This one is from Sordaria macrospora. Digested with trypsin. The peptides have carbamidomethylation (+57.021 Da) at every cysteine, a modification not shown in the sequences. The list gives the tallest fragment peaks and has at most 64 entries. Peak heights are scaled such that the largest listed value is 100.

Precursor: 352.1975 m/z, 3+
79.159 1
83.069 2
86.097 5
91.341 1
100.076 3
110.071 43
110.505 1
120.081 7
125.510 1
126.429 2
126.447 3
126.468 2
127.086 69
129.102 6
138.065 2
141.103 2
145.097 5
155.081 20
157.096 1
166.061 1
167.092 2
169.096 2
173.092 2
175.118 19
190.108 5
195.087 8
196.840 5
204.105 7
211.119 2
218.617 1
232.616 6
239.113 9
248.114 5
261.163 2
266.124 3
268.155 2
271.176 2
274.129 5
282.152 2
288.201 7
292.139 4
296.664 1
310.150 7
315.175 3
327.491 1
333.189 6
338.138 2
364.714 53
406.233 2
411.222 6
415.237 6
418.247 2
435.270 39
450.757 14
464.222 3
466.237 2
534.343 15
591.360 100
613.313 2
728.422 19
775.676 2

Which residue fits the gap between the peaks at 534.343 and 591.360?
Difference 57.017, in line with glycine (G) (residue mass 57.021).

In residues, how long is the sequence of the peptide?
A total of 10 residues.

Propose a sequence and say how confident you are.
{"GPATHGVFLR": "99%"}

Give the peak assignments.
y5 (591.360) | a2 (127.086) | y6 2+ (364.714) | H immonium (110.071) | y3 (435.270) | b2 (155.081) | y1 (175.118) | y6 (728.422) | y4 (534.343) | y8 2+ (450.757) | internal-TH (239.113) | internal-HG (195.087) | F immonium (120.081) | y2 (288.201) | internal-ATH (310.150) | y7 2+ (415.237) | b5 2+ (232.616) | internal-GV-CO (129.102) | y9 3+ (333.189) | L/I immonium (86.097) | internal-AT-CO (145.097) | internal-ATH-H2O (292.139) | b5 (464.222) | y2-NH3 (271.176) | internal-AT (173.092) | internal-HG-CO (167.092) | y3-NH3 (418.247) | internal-PA (169.096) | y7-H2O 2+ (406.233) | internal-TH-CO (211.119) | internal-PA-CO (141.103) | internal-GV (157.096)